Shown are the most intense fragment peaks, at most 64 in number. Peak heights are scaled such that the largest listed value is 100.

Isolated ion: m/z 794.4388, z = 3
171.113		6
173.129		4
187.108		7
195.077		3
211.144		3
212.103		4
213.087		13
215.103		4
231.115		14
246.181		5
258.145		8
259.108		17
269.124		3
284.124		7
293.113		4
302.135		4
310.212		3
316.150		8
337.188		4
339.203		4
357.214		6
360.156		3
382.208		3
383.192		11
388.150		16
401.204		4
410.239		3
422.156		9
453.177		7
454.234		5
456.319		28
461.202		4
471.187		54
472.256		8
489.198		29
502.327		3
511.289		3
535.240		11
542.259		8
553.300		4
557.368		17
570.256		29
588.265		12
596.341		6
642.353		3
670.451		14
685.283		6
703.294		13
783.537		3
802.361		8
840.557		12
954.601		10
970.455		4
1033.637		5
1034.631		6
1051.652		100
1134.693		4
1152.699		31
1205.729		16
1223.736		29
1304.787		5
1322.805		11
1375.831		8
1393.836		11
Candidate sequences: {"[-17.0265]-QFETVDVSVAVATPNGLITPIVK": 0.99}
Formula: C109H177N25O34
Mass error: +2.3 ppm
Share of listed intensity explained: 85%
Bond coverage: 18 of 22
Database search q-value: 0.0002
Protein: Acetyltransferase component of pyruvate dehydrogenase complex (SMACR_09047, A0A8S8ZK53)
Location: 314-336
Organism: Sordaria macrospora
Precursor neutral mass: 2380.295 Da
Ion assignments: y2+ = 246.181, y4+ = 456.319, y5+ = 557.368, y6+ = 670.451, y7+ = 783.537, y8+ = 840.557, y9+ = 954.601, y10+ = 1051.652, y11+ = 1152.699, y12+ = 1223.736, y13+ = 1322.805, y14+ = 1393.836, b2+ = 259.108, b3+ = 388.150, b4+ = 489.198, b5+ = 588.265, b6+ = 703.294, b7+ = 802.361, y10-H2O+ = 1033.637, y10-NH3+ = 1034.631, y11-H2O+ = 1134.693, y12-H2O+ = 1205.729, y13-H2O+ = 1304.787, y14-H2O+ = 1375.831, b4-H2O+ = 471.187, b5-H2O+ = 570.256, b6-H2O+ = 685.283, b9-H2O+ = 970.455, a2+ = 231.115, a3+ = 360.156, a4+ = 461.202, internal VA = 171.113, internal VS = 187.108, internal PI = 211.144, internal PN = 212.103, internal VD = 215.103, internal SVA = 258.145, internal PNG = 269.124, internal DVS-H2O = 284.124, internal DVS = 302.135, internal PIV = 310.212, internal TVD = 316.150, internal VSVA = 357.214, internal PNGL = 382.208, internal VDVS = 401.204, internal PNGLIT = 596.341

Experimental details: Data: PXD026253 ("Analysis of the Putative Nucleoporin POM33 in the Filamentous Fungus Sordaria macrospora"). The biological material was derived from Sordaria macrospora. Sample details: material: mycelium; medium: biomalt maize medium (BMM), liquid; time: 3 days growth; extract: anti-TagRFP-T pulldown, in-gel tryptic digest. Peptides were generated by digestion with trypsin. Instrument of acquisition: Q Exactive HF. Where isotope peaks gave a fragment's charge, it was converted to its singly charged m/z.